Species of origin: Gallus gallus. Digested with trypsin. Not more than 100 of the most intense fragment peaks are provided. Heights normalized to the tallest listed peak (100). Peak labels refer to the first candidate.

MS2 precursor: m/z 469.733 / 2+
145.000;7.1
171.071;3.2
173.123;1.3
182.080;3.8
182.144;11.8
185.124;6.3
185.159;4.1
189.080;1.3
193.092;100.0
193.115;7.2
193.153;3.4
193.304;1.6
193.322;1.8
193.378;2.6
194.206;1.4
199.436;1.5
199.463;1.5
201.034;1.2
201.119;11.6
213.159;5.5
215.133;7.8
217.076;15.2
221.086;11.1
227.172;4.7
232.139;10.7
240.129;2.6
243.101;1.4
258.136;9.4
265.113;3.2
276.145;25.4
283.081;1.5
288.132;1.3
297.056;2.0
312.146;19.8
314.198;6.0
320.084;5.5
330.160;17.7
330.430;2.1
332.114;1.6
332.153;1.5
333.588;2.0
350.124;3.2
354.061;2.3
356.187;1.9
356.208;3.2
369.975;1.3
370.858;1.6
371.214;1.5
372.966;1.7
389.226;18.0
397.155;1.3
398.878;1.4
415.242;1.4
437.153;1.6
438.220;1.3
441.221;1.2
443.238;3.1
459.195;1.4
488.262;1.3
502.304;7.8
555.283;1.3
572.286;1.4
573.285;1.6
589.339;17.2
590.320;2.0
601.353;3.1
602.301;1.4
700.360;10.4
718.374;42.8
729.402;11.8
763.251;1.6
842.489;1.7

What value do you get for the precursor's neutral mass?
Subtract 1.00728 from the m/z and multiply the result by 2: 937.451 Da.

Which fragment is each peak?
276.145 = y2 +EK | 389.226 = y3 +L | 502.304 = y4 +L | 589.339 = y5 +S | 718.374 = y6 +E | 441.221 = y7 2+ +Y | 221.086 = b2 +GY | 350.124 = b3 +E | 437.153 = b4 +S | 258.136 = y2-H2O | 371.214 = y3-H2O | 700.360 = y6-H2O | 332.114 = b3-H2O | 193.092 = a2 | 173.123 = internal SL-CO | 189.080 = internal ES-CO | 201.119 = internal SL | 217.076 = internal ES | 227.172 = internal LL | 312.146 = internal ESL-H2O | 314.198 = internal SLL | 330.160 = internal ESL | 356.208 = internal LLE | 443.238 = internal ESLL

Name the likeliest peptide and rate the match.
GYESLLEK, 0.99

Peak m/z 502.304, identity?
m/z 502.304 is y4: the last 4 residues (LLEK), charge 1+.

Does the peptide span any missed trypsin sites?
None present.

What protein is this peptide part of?
Albumin (ALB, P19121), residues 380 to 387.

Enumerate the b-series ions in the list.
b2, b3 and b4.